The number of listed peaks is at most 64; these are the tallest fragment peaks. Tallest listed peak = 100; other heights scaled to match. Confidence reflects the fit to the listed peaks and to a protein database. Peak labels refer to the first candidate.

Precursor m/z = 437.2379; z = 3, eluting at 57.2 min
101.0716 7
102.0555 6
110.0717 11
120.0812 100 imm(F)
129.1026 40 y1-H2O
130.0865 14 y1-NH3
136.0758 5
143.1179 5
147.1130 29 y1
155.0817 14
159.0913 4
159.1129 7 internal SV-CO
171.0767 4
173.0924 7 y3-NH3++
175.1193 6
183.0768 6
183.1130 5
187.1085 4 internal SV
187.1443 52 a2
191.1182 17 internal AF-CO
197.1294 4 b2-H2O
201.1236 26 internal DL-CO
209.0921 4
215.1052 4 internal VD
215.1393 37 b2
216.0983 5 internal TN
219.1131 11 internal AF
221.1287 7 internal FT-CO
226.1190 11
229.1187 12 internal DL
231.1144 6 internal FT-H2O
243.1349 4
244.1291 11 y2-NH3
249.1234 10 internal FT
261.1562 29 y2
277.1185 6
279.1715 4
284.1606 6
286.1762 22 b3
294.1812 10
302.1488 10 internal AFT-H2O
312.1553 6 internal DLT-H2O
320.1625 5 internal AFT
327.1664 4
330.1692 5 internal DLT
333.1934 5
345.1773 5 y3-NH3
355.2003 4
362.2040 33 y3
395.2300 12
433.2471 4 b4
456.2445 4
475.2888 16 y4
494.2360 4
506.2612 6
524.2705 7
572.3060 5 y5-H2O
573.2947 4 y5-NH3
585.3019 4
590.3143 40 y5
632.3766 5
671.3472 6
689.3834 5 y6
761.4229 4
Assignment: TLAFTSVDLTNK
Chance of being right: 0.99
Molecular formula: C58H96N14O20 | Theoretical neutral mass: 1308.6925 Da | Matched intensity: 76% | Backbone bonds with an ion: 9 of 11 | Protein match: Acyl-coenzyme A thioesterase 13 (ACOT13, Q9NPJ3) | Protein's organism: Homo sapiens | Observed mass: 1308.692 Da | Residues whose order the peaks leave open: T1-L2, T5-S6

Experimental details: The sample was obtained from Homo sapiens. Recorded for this sample: material: liver tissue; method: LC-MS/MS, Q Exactive HF. Proteins were subjected to digestion with trypsin. Fragment ions were generated by HCD.